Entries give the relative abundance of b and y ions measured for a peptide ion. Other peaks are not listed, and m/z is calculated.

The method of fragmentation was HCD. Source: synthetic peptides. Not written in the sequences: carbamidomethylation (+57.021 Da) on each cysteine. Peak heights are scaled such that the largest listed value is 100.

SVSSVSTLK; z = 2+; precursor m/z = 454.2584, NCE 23
{147.113, 1} <y1>;
{187.108, 31} <b2>;
{260.197, 1} <y2>;
{274.140, 3} <b3>;
{361.172, 1} <b4>;
{361.208, 2} <y7²⁺>;
{361.245, 1} <y3>;
{410.742, 1} <y8²⁺>;
{448.277, 4} <y4>;
{460.240, 1} <b5>;
{547.345, 3} <y5>;
{634.377, 8} <y6>;
{721.409, 100} <y7>;
{820.477, 1} <y8>

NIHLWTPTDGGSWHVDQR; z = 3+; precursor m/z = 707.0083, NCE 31
{175.119, 6} <y1>;
{228.134, 2} <b2>;
{303.178, 100} <y2>;
{327.670, 13} <y5²⁺>;
{365.193, 58} <b3>;
{383.206, 1} <b6²⁺>;
{418.204, 13} <y3>;
{420.709, 4} <y6²⁺>;
{464.225, 3} <y7²⁺>;
{478.277, 26} <b4>;
{492.736, 2} <y8²⁺>;
{517.273, 19} <y4>;
{521.247, 14} <y9²⁺>;
{568.280, 1} <b10²⁺>;
{578.760, 5} <y10²⁺>;
{596.791, 1} <b11²⁺>;
{629.284, 6} <y11²⁺>;
{654.332, 27} <y5>;
{664.357, 7} <b5>;
{677.810, 60} <y12²⁺>;
{728.334, 19} <y13²⁺>;
{765.404, 11} <b6>;
{801.876, 1} <b14²⁺>;
{821.374, 10} <y14²⁺>;
{840.411, 8} <y6>;
{851.410, 2} <b15²⁺>;
{877.916, 6} <y15²⁺>;
{908.924, 3} <b16²⁺>;
{927.443, 4} <y7>;
{946.445, 5} <y16²⁺>;
{984.465, 4} <y8>;
{1041.486, 13} <y9>;
{1078.532, 1} <b9>;
{1156.513, 8} <y10>;
{1192.575, 1} <b11>;
{1257.561, 6} <y11>;
{1279.607, 3} <b12>;
{1354.613, 19} <y12>;
{1455.661, 3} <y13>;
{1465.686, 1} <b13>;
{1641.740, 1} <y14>

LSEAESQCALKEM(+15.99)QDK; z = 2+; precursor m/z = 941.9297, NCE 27
{147.113, 21} <y1>;
{201.123, 20} <b2>;
{262.140, 28} <y2>;
{330.166, 31} <b3>;
{390.198, 21} <y3>;
{401.203, 41} <b4>;
{530.246, 36} <b5>;
{537.234, 45} <y4>;
{617.278, 12} <b6>;
{666.276, 74} <y5>;
{677.310, 63} <y11²⁺>;
{741.832, 41} <y12²⁺>;
{745.336, 42} <b7>;
{777.350, 100} <y13²⁺>;
{794.371, 91} <y6>;
{811.363, 4} <b14²⁺>;
{841.872, 82} <y14²⁺>;
{868.877, 37} <b15²⁺>;
{885.388, 73} <y15²⁺>;
{905.367, 14} <b8>;
{907.455, 46} <y7>;
{976.404, 22} <b9>;
{978.492, 51} <y8>;
{1089.488, 27} <b10>;
{1138.523, 76} <y9>;
{1217.583, 14} <b11>;
{1266.582, 32} <y10>;
{1346.626, 30} <b12>;
{1353.614, 91} <y11>;
{1482.656, 31} <y12>;
{1493.661, 19} <b13>;
{1553.693, 15} <y13>;
{1621.720, 5} <b14>;
{1736.747, 10} <b15>

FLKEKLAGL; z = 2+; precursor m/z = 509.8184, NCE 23
{132.102, 9} <y1>;
{189.123, 14} <y2>;
{260.160, 9} <y3>;
{261.160, 38} <b2>;
{373.245, 3} <y4>;
{379.742, 76} <y7²⁺>;
{380.242, 28} <b6²⁺>;
{389.255, 2} <b3>;
{415.760, 21} <b7²⁺>;
{436.284, 31} <y8²⁺>;
{444.271, 15} <b8²⁺>;
{518.297, 5} <b4>;
{630.382, 36} <y6>;
{646.392, 3} <b5>;
{758.477, 100} <y7>;
{759.476, 43} <b6>;
{830.513, 14} <b7>;
{871.561, 8} <y8>;
{887.535, 3} <b8>

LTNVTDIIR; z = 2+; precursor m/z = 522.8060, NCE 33
{175.119, 37} <y1>;
{215.139, 60} <b2>;
{288.203, 13} <y2>;
{329.182, 26} <b3>;
{401.287, 18} <y3>;
{428.250, 6} <b4>;
{516.314, 24} <y4>;
{617.362, 100} <y5>;
{716.430, 33} <y6>;
{830.473, 78} <y7>;
{931.521, 29} <y8>

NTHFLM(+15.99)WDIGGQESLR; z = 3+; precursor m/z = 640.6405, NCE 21
{175.119, 4} <y1>;
{216.098, 1} <b2>;
{288.203, 2} <y2>;
{316.672, 2} <y5²⁺>;
{345.182, 2} <y6²⁺>;
{353.157, 1} <b3>;
{373.693, 7} <y7²⁺>;
{375.235, 7} <y3>;
{380.676, 5} <b6²⁺>;
{430.235, 14} <y8²⁺>;
{473.716, 5} <b7²⁺>;
{487.749, 1} <y9²⁺>;
{500.225, 2} <b4>;
{504.278, 10} <y4>;
{531.229, 54} <b8²⁺>;
{580.788, 4} <y10²⁺>;
{587.771, 14} <b9²⁺>;
{613.309, 10} <b5>;
{616.282, 9} <b10²⁺>;
{632.336, 9} <y5>;
{644.793, 2} <b11²⁺>;
{654.306, 2} <y11²⁺>;
{689.358, 25} <y6>;
{708.822, 2} <b12²⁺>;
{746.379, 100} <y7>;
{760.345, 22} <b6>;
{773.343, 1} <b13²⁺>;
{859.463, 22} <y8>;
{946.424, 4} <b7>;
{974.490, 6} <y9>;
{1061.451, 34} <b8>;
{1160.569, 2} <y10>;
{1174.535, 5} <b9>;
{1231.556, 1} <b10>

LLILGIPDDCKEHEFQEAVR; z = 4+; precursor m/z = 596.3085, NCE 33
{175.119, 9} <y1>;
{227.175, 60} <b2>;
{340.259, 9} <b3>;
{345.224, 5} <y3>;
{453.344, 1} <b4>;
{474.267, 4} <y4>;
{508.251, 3} <y8²⁺>;
{516.568, 2} <y12³⁺>;
{587.262, 65} <y14³⁺>;
{602.326, 4} <y5>;
{624.956, 3} <y15³⁺>;
{681.658, 3} <y17³⁺>;
{716.836, 8} <y11²⁺>;
{749.394, 11} <y6>;
{774.349, 14} <y12²⁺>;
{831.862, 11} <y13²⁺>;
{878.437, 7} <y7>;
{880.389, 100} <y14²⁺>;
{936.931, 2} <y15²⁺>;
{965.442, 14} <y16²⁺>;
{1015.496, 8} <y8>;
{1021.984, 6} <y17²⁺>;
{1144.538, 3} <y9>

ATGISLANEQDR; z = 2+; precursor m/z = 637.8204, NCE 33
{173.092, 21} <b2>;
{175.119, 16} <y1>;
{230.114, 11} <b3>;
{290.146, 4} <y2>;
{343.198, 5} <b4>;
{418.204, 8} <y3>;
{423.209, 2} <y7²⁺>;
{430.230, 4} <b5>;
{466.725, 1} <y8²⁺>;
{523.267, 1} <y9²⁺>;
{543.314, 1} <b6>;
{547.247, 6} <y4>;
{661.290, 27} <y5>;
{728.394, 1} <b8>;
{732.327, 57} <y6>;
{845.411, 28} <y7>;
{932.443, 100} <y8>;
{1045.527, 4} <y9>;
{1102.549, 18} <y10>

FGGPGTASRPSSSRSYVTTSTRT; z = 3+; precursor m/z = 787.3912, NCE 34
{120.066, 13} <y1>;
{205.097, 38} <b2>;
{262.119, 23} <b3>;
{276.167, 7} <y2>;
{359.171, 5} <b4>;
{464.246, 12} <y4>;
{565.294, 23} <y5>;
{666.342, 44} <y6>;
{673.334, 41} <b14²⁺>;
{673.339, 41} <y12²⁺>;
{716.850, 8} <b15²⁺>;
{716.855, 8} <y13²⁺>;
{765.381, 100} <y14²⁺>;
{831.411, 16} <b9>;
{928.464, 15} <b10>;
{928.473, 15} <y8>;
{948.964, 11} <b19²⁺>;
{992.480, 16} <b20²⁺>;
{1015.496, 34} <b11>;
{1015.505, 34} <y9>;
{1043.003, 19} <b21²⁺>

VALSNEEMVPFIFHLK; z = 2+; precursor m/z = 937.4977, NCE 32
{147.113, 2} <y1>;
{171.113, 29} <b2>;
{260.197, 7} <y2>;
{284.197, 10} <b3>;
{371.229, 4} <b4>;
{397.256, 29} <y3>;
{485.272, 2} <b5>;
{544.324, 30} <y4>;
{657.408, 8} <y5>;
{743.357, 5} <b7>;
{795.903, 1} <y13²⁺>;
{804.477, 4} <y6>;
{864.445, 1} <b15²⁺>;
{874.398, 4} <b8>;
{901.529, 100} <y7>;
{973.466, 2} <b9>;
{1000.598, 19} <y8>;
{1131.638, 17} <y9>;
{1260.681, 15} <y10>;
{1389.724, 8} <y11>;
{1503.766, 6} <y12>;
{1590.798, 10} <y13>;
{1703.883, 1} <y14>

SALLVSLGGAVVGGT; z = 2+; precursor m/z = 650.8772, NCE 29
{120.066, 27} <y1>;
{159.076, 38} <b2>;
{177.087, 16} <y2>;
{234.108, 9} <y3>;
{272.160, 100} <b3>;
{333.177, 30} <y4>;
{385.245, 71} <b4>;
{432.245, 7} <y5>;
{484.313, 34} <b5>;
{571.345, 10} <b6>;
{617.325, 16} <y8>;
{684.429, 6} <b7>;
{730.409, 9} <y9>;
{741.451, 7} <b8>;
{798.472, 7} <b9>;
{817.441, 19} <y10>;
{869.509, 14} <b10>;
{916.510, 9} <y11>;
{968.578, 13} <b11>

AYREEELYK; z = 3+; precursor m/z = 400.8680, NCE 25
{147.113, 17} <y1>;
{196.108, 1} <b3²⁺>;
{212.134, 1} <y3²⁺>;
{235.108, 3} <b2>;
{260.629, 1} <b4²⁺>;
{310.176, 19} <y2>;
{325.151, 2} <b5²⁺>;
{389.672, 2} <b6²⁺>;
{391.209, 2} <b3>;
{423.260, 11} <y3>;
{446.214, 1} <b7²⁺>;
{483.748, 48} <y7²⁺>;
{520.251, 3} <b4>;
{552.303, 10} <y4>;
{565.280, 100} <y8²⁺>;
{649.294, 8} <b5>;
{681.345, 2} <y5>;
{778.337, 8} <b6>;
{810.388, 1} <y6>;
{891.421, 2} <b7>

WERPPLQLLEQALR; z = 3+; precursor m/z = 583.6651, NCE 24
{175.119, 7} <y1>;
{244.153, 1} <y4²⁺>;
{285.145, 1} <b4²⁺>;
{288.203, 7} <y2>;
{308.674, 3} <y5²⁺>;
{316.129, 7} <b2>;
{333.672, 4} <b5²⁺>;
{359.240, 12} <y3>;
{365.216, 14} <y6²⁺>;
{390.214, 12} <b6²⁺>;
{421.758, 10} <y7²⁺>;
{454.243, 73} <b7²⁺>;
{472.230, 5} <b3>;
{485.788, 6} <y8²⁺>;
{487.299, 36} <y4>;
{510.785, 79} <b8²⁺>;
{567.327, 33} <b9²⁺>;
{569.283, 1} <b4>;
{590.856, 1} <y10²⁺>;
{616.341, 100} <y5>;
{631.848, 14} <b10²⁺>;
{639.382, 6} <y11²⁺>;
{666.336, 1} <b5>;
{695.878, 4} <b11²⁺>;
{717.433, 30} <y12²⁺>;
{729.425, 65} <y6>;
{731.396, 5} <b12²⁺>;
{779.420, 22} <b6>;
{781.954, 35} <y13²⁺>;
{787.938, 1} <b13²⁺>;
{842.509, 41} <y7>;
{907.478, 29} <b7>;
{970.568, 9} <y8>;
{1020.562, 19} <b8>;
{1083.652, 1} <y9>;
{1133.647, 3} <b9>;
{1262.689, 1} <b10>